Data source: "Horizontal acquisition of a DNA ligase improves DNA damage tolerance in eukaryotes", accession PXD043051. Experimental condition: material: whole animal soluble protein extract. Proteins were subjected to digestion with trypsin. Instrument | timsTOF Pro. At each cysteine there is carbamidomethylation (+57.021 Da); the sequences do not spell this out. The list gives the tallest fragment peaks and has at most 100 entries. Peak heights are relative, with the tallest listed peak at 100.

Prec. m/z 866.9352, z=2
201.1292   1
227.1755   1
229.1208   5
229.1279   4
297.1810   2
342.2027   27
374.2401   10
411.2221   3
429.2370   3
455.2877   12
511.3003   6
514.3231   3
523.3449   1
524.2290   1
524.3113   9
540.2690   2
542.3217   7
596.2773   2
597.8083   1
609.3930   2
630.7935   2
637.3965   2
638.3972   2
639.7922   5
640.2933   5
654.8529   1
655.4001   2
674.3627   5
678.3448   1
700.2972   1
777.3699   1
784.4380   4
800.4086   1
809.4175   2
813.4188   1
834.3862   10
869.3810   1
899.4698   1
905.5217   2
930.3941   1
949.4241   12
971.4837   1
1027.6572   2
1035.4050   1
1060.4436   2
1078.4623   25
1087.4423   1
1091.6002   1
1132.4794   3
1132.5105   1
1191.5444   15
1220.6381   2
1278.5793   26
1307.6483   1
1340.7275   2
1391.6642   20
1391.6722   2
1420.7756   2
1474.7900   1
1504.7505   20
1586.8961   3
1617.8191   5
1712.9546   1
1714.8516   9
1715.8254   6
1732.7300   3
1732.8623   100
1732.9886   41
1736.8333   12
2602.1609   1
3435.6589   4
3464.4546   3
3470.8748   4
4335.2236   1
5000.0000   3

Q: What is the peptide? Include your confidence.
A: DLLLSLEDCYHGAVK (confidence 0.99)

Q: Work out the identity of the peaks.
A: 227.18 is internal-LL, 229.12 is b2, 342.20 is b3, 374.24 is y4, 455.29 is b4, 511.30 is y5, 514.32 is a5, 524.31 is b5-H2O, 542.32 is b5, 596.28 is y10 2+, 630.79 is y11-H2O 2+, 637.40 is b6-H2O, 639.79 is y11 2+, 640.29 is y11 2+ 13C, 655.40 is b6, 674.36 is y6, 784.44 is b7, 800.41 is y14-H2O 2+, 809.42 is y14 2+, 834.39 is y7, 899.47 is b8, 949.42 is y8, 1060.44 is y9-H2O, 1078.46 is y9, 1191.54 is y10, 1278.58 is y11, 1391.66 is y12, 1504.75 is y13, 1617.82 is y14, 1732.86 is precursor

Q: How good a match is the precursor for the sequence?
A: The calculated value is m/z 866.9324, and the resulting error is +3.3 ppm.